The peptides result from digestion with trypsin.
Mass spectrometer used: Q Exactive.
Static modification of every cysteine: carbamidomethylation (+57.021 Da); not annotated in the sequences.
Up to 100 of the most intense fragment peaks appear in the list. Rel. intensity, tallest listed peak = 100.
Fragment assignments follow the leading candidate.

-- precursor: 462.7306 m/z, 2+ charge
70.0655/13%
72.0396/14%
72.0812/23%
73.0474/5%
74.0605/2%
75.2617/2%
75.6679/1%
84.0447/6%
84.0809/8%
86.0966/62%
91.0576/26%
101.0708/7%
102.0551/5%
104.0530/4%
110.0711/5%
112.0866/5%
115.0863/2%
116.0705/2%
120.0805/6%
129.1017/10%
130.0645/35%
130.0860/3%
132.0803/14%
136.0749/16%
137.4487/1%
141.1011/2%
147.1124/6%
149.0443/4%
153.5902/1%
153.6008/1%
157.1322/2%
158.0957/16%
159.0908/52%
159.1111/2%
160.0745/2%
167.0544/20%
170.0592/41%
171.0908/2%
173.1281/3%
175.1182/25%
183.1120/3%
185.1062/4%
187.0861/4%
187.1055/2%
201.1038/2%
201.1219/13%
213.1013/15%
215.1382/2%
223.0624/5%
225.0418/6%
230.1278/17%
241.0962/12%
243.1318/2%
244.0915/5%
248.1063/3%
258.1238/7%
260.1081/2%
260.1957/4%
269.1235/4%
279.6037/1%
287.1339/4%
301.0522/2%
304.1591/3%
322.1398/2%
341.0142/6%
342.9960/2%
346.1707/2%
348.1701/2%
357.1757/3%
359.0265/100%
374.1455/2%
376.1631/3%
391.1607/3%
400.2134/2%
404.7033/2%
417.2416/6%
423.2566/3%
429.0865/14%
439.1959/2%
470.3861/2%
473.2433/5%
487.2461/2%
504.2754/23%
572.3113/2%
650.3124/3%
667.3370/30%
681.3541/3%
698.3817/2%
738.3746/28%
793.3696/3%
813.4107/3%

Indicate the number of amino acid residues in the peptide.
The peptide is 7 residues long.

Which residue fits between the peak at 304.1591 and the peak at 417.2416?
The two peaks differ by 113.0825; this matches leucine or isoleucine (L/I), residue mass 113.0841.

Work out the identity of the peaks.
175.1182 = y1 +R; 304.1591 = y2 +E; 417.2416 = y3 +L; 504.2754 = y4 +S; 667.3370 = y5 +Y; 738.3746 = y6 +A; 258.1238 = b2 +WA; 287.1339 = y2-NH3; 400.2134 = y3-NH3; 487.2461 = y4-NH3; 650.3124 = y5-NH3; 230.1278 = a2; 322.1398 = internal AYS; 84.0447 = immonium E-H2O; 86.0966 = immonium L/I; 102.0551 = immonium E; 112.0866 = immonium R-NH3; 136.0749 = immonium Y; 159.0908 = immonium W

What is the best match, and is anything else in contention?
1) WAYSLER - 0.99